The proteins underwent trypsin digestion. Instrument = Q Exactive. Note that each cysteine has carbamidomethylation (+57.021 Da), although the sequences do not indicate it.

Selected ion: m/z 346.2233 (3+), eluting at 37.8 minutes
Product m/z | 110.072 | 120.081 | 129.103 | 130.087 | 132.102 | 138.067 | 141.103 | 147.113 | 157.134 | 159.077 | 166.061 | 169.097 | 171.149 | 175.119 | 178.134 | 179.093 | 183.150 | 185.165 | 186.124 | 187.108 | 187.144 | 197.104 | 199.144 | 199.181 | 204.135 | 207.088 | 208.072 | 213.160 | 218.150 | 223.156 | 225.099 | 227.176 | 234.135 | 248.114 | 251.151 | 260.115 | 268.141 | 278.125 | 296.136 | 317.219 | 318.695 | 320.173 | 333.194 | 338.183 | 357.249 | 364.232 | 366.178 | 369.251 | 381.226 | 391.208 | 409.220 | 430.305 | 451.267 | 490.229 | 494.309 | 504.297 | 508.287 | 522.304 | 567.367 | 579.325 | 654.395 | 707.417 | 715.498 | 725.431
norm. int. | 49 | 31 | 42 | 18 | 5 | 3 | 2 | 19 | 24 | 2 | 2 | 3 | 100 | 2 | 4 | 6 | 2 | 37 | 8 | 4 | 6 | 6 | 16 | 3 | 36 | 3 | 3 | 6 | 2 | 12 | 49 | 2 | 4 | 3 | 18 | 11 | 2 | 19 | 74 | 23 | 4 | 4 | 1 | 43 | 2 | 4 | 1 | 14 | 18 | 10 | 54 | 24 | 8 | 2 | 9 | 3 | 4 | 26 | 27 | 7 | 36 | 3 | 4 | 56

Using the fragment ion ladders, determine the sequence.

The precursor sits at m/z 346.2233 with charge 3+, so the neutral mass is 1035.648 Da.

y ions in order from the C-terminus, measured from water plus a proton (19.018):
y1 147.113: +128.095 = K
y2 204.135: +57.022 = G
y3 317.219: +113.084 = L/I
y4 430.305: +113.086 = L/I
y5 567.367: +137.062 = H
y6 654.395: +87.028 = S
y7 725.431: +71.036 = A
Spacing between the final y ion and MH+: 311.22 = an unassigned stretch

These singly charged ions give only part of the sequence: [311.22]ASHLLGK. L is written for L/I.

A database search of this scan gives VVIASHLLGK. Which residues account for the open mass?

311.22 = VVI (calculated 311.221)
Calculated mass 1035.644 Da; observed 1035.648 Da.

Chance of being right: 0.99
Fragment ions:
- a2, 171.149
- internal ASH, 296.136
- y7, 725.431
- internal IASH, 409.220
- internal SH, 225.099
- imm. H, 110.072
- internal SHL, 338.183
- y1-H2O, 129.103
- internal VI-CO, 185.165
- y6, 654.395
- y2, 204.135
- y5, 567.367
- y4, 430.305
- y3, 317.219
- internal ASH-H2O, 278.125
- y1, 147.113
- internal HL, 251.151
- y1-NH3, 130.087
- b2, 199.144
- internal HL-CO, 223.156
- y2-H2O, 186.124
- internal SHLL, 451.267
- internal SH-CO, 197.104
- internal VI, 213.160
- internal SHL-H2O, 320.173
- y2-NH3, 187.108
- internal HLL, 364.232
- y6-H2O++, 318.695
- internal LL-CO, 199.181
- y7-H2O, 707.417
- internal SH-H2O, 207.088
- internal LL, 227.176
- internal AS, 159.077